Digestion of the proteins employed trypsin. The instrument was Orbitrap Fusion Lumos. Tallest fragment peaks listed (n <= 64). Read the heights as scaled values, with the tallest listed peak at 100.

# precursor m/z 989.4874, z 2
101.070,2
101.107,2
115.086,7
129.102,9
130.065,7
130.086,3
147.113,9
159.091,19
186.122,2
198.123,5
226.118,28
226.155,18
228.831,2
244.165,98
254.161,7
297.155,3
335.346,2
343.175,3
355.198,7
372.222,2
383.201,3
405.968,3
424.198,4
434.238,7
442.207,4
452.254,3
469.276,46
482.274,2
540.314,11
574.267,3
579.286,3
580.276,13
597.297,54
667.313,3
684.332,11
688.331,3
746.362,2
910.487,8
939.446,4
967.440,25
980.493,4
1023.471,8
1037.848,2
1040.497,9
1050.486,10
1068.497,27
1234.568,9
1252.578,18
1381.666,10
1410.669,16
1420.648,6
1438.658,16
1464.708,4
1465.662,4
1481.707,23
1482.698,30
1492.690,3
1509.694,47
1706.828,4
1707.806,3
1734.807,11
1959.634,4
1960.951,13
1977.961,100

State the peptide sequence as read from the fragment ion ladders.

Charge 2+ and m/z 989.4874 put the neutral mass of the precursor at 1976.960 Da.

y ladder, read from the C-terminal end, beginning with water plus a proton (19.018):
y1 147.113: +128.095 = K
y2 244.165: +97.052 = P
y3 372.222: +128.057 = Q
y4 469.276: +97.054 = P
y5 540.314: +71.038 = A
y? 910.487: +370.173 = a stretch that the mass alone does not identify
y? 1381.666: +471.179 = a stretch that the mass alone does not identify
Whole peptide (MH+) minus the last y ion: 596.30 = a stretch that the mass alone does not identify

With a proton (1.007) as the starting point, the b ladder from the N-terminus reads:
b2 254.161: +253.154 = a gap (could be P + R, in either order)
b3 383.201: +129.040 = E
b4 482.274: +99.073 = V
b5 597.297: +115.023 = D
b6 684.332: +87.035 = S
b? 967.440: +283.108 = a stretch that the mass alone does not identify
b? 1068.497: +101.057 = T
b? 1252.578: +184.081 = a gap (could be P + S, in either order)
b? 1438.658: +186.080 = W
b? 1509.694: +71.036 = A
b? 1734.807: +225.113 = a gap (could be P + Q, in either order)
Going from the last b ion to the whole peptide (MH+ minus water): 225.15 = a gap (could be K + P, in either order)

The steps fix <253.154>EVDS<283.108>T<184.081>WAPQPK, where a mass stands for residues that they leave open.

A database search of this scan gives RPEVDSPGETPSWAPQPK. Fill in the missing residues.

253.154: RP, 253.154 by calculation
283.108: PGE, 283.117 by calculation
184.081: PS, 184.085 by calculation
Its calculated mass is 1976.959 Da, and the precursor gives 1976.960.

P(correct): 99%
Fragment annotation: immonium Q 101.070; immonium K 101.107; y1-H2O 129.102; y1-NH3 130.086; y1 147.113; immonium W 159.091; int. PQ-CO 198.123; int. PQ 226.118; y2-H2O 226.155; y2 244.165; b2 254.161; int. APQ 297.155; y3-NH3 355.198; y3 372.222; b3 383.201; int. PSWA 442.207; y4-NH3 452.254; y4 469.276; b4 482.274; y5 540.314; b11-H2O 2+ 574.267; b5-H2O 579.286; b5-NH3 580.276; b5 597.297; b6-NH3 667.313; b6 684.332; y8 910.487; a9 939.446; b9 967.440; p-H2O 2+ 980.493; a10 1040.497; b10-H2O 1050.486; b10 1068.497; b12-H2O 1234.568; b12 1252.578; y13 1381.666; a13 1410.669; b13-H2O 1420.648; b13 1438.658; a14 1481.707; a14 iso1 1482.698; b14 1509.694; b16 1734.807; p 1977.961